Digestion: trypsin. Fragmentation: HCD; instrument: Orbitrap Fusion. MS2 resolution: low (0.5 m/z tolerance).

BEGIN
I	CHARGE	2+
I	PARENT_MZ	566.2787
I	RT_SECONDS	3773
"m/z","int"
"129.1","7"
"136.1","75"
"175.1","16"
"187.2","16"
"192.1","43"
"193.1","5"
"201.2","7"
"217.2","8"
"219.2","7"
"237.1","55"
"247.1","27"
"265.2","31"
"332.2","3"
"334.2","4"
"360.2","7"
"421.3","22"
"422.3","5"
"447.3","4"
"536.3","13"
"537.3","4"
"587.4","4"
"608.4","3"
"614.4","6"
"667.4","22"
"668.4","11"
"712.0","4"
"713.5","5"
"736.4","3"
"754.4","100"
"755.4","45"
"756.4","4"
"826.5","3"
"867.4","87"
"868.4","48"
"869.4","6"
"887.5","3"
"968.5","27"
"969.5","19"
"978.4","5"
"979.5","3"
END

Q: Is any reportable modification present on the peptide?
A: None to report.

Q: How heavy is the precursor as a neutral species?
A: It comes to 1130.543 Da, via (m/z − 1.00728) × 2.

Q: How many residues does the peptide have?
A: 9 residues long.

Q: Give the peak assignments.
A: 175.1 is y1 +R, 421.3 is y3 +FV, 536.3 is y4 +D, 667.4 is y5 +M, 334.2 is y5^2, 754.4 is y6 +S, 867.4 is y7 +I, 968.5 is y8 +T, 265.2 is b2 +YT, 736.4 is y6-18, 247.1 is b2-18, 360.2 is b3-18, 447.3 is b4-18, 237.1 is a2, 422.3 is y3+i, 537.3 is y4+i, 668.4 is y5+i, 755.4 is y6+i, 868.4 is y7+i, 969.5 is y8+i

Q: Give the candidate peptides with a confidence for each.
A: YTISMDFVR
Reliability: almost certain, 99%

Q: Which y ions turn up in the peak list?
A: y1, y3, y4, y5, y6, y7 and y8.

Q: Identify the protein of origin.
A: Conserved oligomeric Golgi complex subunit 2 (COG2, Q14746), residues 344 to 352.

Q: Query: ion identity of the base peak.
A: The peak at m/z 754.4 comes from y6, that is, the last 6 residues (SMDFVR), charge 1+.

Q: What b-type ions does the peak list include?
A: b2.